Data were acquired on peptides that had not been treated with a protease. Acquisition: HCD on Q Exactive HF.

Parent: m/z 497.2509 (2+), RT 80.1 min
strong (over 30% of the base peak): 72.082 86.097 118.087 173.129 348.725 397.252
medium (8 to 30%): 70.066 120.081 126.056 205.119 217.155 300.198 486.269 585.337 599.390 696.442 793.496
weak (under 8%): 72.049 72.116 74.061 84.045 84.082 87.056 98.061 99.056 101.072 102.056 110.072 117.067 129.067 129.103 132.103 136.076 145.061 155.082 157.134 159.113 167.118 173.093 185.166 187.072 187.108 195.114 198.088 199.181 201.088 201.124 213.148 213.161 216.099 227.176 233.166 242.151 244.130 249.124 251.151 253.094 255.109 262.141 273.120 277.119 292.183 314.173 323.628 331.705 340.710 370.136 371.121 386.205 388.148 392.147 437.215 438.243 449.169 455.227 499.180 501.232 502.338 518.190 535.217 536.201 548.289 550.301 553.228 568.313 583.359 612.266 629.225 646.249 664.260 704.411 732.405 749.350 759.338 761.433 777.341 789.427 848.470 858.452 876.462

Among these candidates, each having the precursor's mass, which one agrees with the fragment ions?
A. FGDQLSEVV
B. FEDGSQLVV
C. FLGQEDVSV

Answer: B
Count of matched b and y ions: 3 for A, 8 for B and 2 for C.

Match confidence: secure
Peak identities: immonium V (72.082), immonium E-18 (84.045), immonium L/I (86.097), immonium Q (101.072), immonium E (102.056), y1 (118.087), immonium F (120.081), y2 (217.155), a2 (249.124), int. GSQ-18 (255.109), int. GSQ (273.120), b2 (277.119), int. GSQL (386.205), int. DGSQ (388.148), b3 (392.147), b4 (449.169), b5-18 (518.190), b5 (536.201), b6-18 (646.249), b6 (664.260), a7 (749.350), b7-18 (759.338), b7 (777.341)